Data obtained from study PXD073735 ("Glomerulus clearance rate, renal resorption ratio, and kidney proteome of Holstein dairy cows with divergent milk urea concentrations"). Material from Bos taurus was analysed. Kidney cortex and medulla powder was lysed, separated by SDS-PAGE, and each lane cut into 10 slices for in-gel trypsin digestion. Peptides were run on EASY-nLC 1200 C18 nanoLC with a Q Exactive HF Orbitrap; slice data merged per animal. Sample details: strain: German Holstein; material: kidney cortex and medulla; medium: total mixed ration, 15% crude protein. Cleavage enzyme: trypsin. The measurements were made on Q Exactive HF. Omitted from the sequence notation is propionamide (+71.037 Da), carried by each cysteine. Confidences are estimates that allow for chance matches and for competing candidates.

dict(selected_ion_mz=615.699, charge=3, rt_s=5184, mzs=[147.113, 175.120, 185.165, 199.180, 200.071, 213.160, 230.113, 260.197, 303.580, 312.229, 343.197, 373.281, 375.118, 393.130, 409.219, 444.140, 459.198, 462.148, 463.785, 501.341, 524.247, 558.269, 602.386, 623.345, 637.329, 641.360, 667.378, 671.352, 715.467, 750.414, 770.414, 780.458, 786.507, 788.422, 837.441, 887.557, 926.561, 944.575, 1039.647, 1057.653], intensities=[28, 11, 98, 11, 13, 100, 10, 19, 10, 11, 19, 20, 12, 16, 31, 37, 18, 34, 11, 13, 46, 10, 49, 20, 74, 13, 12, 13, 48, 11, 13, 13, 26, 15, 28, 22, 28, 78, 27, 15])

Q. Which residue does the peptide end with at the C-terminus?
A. Lysine, i.e. K.

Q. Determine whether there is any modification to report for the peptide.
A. No, there is none to report.

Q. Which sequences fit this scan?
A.
  VLVGGGTGFIGTALTQLLK - 99%

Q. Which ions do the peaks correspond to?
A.
mz,ion
147.113,y1
185.165,a2
213.160,b2
230.113,int. TQ
260.197,y2
312.229,b3
343.197,int. LTQ
373.281,y3
463.785,y9-H2O 2+
501.341,y4
602.386,y5
623.345,b8-H2O
641.360,b8
715.467,y6
770.414,b9-H2O
786.507,y7
788.422,b9
887.557,y8
926.561,y9-H2O
944.575,y9
1039.647,y10-H2O
1057.653,y10

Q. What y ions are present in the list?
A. y1, y2, y3, y4, y5, y6, y7, y8, y9 and y10.

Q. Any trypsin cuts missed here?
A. None present.

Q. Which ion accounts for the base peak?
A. Ion: b2. m/z: 213.160. Corresponds to the first 2 residues (VL), charge 1+.

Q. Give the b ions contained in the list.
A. b2, b3, b8 and b9.